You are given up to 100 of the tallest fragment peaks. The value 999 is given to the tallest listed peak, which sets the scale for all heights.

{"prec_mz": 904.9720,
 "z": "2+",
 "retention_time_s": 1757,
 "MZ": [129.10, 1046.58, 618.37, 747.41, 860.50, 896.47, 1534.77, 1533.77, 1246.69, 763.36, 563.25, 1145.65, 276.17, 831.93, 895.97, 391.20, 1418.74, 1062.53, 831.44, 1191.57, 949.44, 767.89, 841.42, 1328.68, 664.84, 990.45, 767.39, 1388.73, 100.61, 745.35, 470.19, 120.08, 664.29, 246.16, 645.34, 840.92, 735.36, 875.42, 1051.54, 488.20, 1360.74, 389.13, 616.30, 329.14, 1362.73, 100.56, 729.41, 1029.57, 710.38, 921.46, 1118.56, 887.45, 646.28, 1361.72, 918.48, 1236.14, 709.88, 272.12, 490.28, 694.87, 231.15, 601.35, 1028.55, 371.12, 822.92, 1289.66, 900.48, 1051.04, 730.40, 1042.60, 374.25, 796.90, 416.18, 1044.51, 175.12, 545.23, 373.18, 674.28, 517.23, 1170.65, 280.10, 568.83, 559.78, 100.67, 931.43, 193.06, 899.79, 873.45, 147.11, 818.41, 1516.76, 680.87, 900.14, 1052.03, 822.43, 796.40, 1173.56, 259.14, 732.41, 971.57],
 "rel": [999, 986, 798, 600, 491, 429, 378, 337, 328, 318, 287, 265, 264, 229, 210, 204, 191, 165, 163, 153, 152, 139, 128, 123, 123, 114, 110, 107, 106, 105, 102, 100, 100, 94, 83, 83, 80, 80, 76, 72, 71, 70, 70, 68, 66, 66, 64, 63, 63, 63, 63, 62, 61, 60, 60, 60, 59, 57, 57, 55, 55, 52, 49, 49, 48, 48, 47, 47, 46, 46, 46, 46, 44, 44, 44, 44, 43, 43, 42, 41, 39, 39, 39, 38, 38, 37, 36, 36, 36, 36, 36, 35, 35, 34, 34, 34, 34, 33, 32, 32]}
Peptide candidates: {"FKDGDTVWIEPFRAK": "99%"}
PTMs: none | Elemental formula: C85H125N21O23 | Monoisotopic mass: 1807.9257 Da | Error: +2.1 ppm | Cleavages seen: 13 of 14 | Protein match: 4Fe-4S ferredoxin iron-sulfur binding domain protein (Amuc_0984, B2UQS8) | Residues: 95-109 | Species: Akkermansia muciniphila | Precursor neutral mass: 1807.929 Da
Peaks accounted for: 147.11 is y1; 374.25 is y3; 618.37 is y5; 747.41 is y6; 860.50 is y7; 1046.58 is y8; 1145.65 is y9; 1246.69 is y10; 1361.72 is y11; 1418.74 is y12; 709.88 is y12++; 1533.77 is y13; 767.39 is y13++; 831.44 is y14++; 276.17 is b2; 391.20 is b3; 563.25 is b5; 664.29 is b6; 763.36 is b7; 949.44 is b8; 1062.53 is b9; 1191.57 is b10; 796.40 is b13++; 129.10 is y1-H2O; 601.35 is y5-NH3; 729.41 is y6-H2O; 730.40 is y6-NH3; 822.43 is y14-H2O++; 259.14 is b2-NH3; 373.18 is b3-H2O; 646.28 is b6-H2O; 745.35 is b7-H2O; 931.43 is b8-H2O; 1044.51 is b9-H2O; 1173.56 is b10-H2O; 735.36 is a7; 895.97 is p-H2O++; 896.47 is p-NH3++; 389.13 is DGDT internal; 416.18 is KDGD internal; 120.08 is imm(F); 710.38 is y12++ iso1; 767.89 is y13++ iso1; 796.90 is b13++ iso1; 831.93 is y14++ iso1; 1362.73 is y11 iso1; 1534.77 is y13 iso1

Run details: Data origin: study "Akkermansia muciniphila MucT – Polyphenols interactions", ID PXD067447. Derived from Akkermansia muciniphila ATCC BAA-835. The sample: strain: MucT (ATCC BAA-835); material: cells; medium: basal medium; treatment: vehicle control; time: 21 h. Digestion: trypsin. Tandem mass spectra were obtained on Orbitrap Exploris 480 by means of HCD fragmentation.